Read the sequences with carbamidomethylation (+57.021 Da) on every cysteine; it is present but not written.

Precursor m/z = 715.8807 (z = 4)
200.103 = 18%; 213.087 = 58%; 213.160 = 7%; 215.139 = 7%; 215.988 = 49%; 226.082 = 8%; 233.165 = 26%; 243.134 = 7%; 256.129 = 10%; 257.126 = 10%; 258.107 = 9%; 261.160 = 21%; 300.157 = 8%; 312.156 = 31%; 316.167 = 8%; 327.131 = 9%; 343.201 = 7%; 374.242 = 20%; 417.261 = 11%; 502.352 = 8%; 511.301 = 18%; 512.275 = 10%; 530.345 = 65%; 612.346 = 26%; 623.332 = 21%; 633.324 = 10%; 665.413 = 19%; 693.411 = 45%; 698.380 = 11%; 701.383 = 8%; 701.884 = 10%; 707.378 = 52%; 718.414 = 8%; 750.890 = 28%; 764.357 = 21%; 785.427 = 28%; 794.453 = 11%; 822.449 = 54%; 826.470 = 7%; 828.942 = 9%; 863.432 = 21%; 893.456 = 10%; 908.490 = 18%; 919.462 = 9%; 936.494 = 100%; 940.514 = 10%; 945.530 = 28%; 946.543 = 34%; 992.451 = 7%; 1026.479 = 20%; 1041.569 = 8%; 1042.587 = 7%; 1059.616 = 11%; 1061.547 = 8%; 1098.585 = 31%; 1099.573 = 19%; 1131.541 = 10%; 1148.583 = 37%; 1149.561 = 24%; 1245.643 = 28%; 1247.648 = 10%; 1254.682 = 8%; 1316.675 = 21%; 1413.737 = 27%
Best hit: RFIIYENPDVLSPAFGTNTLTHNIK (0.99)
PTMs: none | Formula: C131H202N34O38 | Precursor mass error: +0.6 ppm | Matched intensity: 67% | Bond coverage: 18 of 24 | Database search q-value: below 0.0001 | Protein: YfhO family protein (IGS65_007125, A0AAX1K1T0) | Location: 689-713 | Residues whose order the peaks leave open: R1-I3, P8-D9, T19-L20, N23-K25
What each peak is: 213.087 int PD, 213.160 int VL, 215.139 int TL, 233.165 int FI-CO, 256.129 int SPA, 261.160 int FI, 312.156 int PDV, 316.167 int PAF, 327.131 int NPD, 374.242 y3, 417.261 b3, 502.352 a4, 511.301 y4, 512.275 y9-H2O++, 530.345 b4, 612.346 y5, 623.332 y11++, 665.413 a5, 693.411 b5, 698.380 y13-H2O++, 707.378 y13++, 750.890 y14++, 794.453 a6, 822.449 b6, 826.470 y7, 919.462 b7-NH3, 936.494 b7, 940.514 y8, 1041.569 y9, 1098.585 y10, 1131.541 b9-NH3, 1148.583 b9, 1245.643 y11, 1247.648 b10, 1316.675 y12, 1413.737 y13

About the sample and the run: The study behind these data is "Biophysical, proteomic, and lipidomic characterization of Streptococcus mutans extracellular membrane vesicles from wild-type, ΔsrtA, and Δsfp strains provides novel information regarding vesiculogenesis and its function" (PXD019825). This one is from Streptococcus mutans serotype C. Experimental condition: material: cytoplasmic membrane; medium: Terleckyj defined medium; genotype: sfp deletion. The sample was digested using trypsin. The experiment used Q Exactive HF as its mass spectrometer.